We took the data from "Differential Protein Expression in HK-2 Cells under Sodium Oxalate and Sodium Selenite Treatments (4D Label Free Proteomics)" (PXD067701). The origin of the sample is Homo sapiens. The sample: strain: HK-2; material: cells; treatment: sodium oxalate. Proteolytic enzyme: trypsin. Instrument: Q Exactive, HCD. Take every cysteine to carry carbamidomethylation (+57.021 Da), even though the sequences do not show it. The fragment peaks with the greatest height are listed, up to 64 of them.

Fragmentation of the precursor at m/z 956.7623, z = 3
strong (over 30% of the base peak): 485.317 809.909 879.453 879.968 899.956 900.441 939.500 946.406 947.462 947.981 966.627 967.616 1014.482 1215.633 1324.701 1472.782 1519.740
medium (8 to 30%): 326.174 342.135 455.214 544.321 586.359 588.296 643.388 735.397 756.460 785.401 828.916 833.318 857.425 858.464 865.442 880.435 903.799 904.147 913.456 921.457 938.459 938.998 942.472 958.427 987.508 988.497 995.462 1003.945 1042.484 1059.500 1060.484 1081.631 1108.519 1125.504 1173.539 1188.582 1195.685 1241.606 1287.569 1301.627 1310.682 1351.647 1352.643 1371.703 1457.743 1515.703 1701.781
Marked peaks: y7 at 785.401, y8 at 913.456, y18 2+ at 1003.945, y9 at 1042.484, y19 2+ at 1060.484, y10 at 1173.539, y11 at 1287.569, y13 at 1515.703
Candidate: AAFSEDGALMDGGMDLNMEQGMAEHLK (probable, 90%)
Modifications: none | Calculated mass: 2867.2234 Da | Bonds covered: 8 of 26 | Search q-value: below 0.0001 | Protein: Transmembrane protein 208 (TMEM208, Q9BTX3) | Residues: 77-103 | Protein's organism: Homo sapiens | Measured neutral mass: 2867.265 Da | Order not shown by the fragments: A1-A8, M10-M14, D15-L16, G21-K27